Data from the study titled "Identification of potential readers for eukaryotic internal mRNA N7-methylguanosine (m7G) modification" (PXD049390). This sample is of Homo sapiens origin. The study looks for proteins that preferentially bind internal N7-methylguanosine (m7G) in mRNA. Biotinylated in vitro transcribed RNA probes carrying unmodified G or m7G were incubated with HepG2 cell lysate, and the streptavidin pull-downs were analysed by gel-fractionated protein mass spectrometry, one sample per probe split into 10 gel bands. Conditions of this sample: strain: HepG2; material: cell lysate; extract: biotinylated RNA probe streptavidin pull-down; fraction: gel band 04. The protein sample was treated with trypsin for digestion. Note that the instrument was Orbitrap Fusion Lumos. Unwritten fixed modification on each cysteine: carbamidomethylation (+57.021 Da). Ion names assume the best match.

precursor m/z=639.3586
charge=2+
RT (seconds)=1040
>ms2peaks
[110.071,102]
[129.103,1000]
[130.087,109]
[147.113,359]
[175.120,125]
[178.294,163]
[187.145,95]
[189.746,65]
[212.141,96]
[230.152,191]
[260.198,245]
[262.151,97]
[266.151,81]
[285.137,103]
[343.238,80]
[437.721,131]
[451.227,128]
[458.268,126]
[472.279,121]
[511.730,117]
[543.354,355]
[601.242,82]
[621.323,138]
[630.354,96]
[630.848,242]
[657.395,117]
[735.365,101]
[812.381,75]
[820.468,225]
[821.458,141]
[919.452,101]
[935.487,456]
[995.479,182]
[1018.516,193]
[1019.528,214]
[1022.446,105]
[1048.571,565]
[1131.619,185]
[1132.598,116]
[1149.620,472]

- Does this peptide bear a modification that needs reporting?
  No, none to report.

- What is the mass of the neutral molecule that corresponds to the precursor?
  The m/z less the proton mass (1.00728), all multiplied by 2, is 1276.703 Da.

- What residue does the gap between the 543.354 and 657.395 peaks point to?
  Between the peaks lies a gap of 114.041, matching asparagine (N), for which the residue mass is 114.043.

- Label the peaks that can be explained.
  129.103 y(1)-H2O; 130.087 y(1)-NH3; 147.113 y(1); 212.141 b(2)-H2O; 230.152 b(2); 260.198 y(2); 343.238 b(3); 451.227 b(8)-H2O^2+; 458.268 b(4); 543.354 y(5); 621.323 b(5); 630.354 prec-H2O^2+; 630.848 prec-NH3^2+; 657.395 y(6); 735.365 b(6); 820.468 y(7); 919.452 b(8); 935.487 y(8); 1018.516 b(9); 1048.571 y(9); 1131.619 b(10); 1132.598 y(10)-NH3; 1149.620 y(10)

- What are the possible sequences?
  KTIDYNPSVIK
Posterior probability: 0.99

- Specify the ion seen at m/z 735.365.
  The ion b(6) gives the peak at m/z 735.365; it corresponds to the first 6 residues (KTIDYN), charge 1+.

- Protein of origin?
  pre-mRNA 3' end processing protein WDR33 (WDR33, Q9C0J8), residues 55 to 65.

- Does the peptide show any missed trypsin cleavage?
  1, on the C-terminal side of K1.

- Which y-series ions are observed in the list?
  y1, y2, y5, y6, y7, y8, y9 and y10.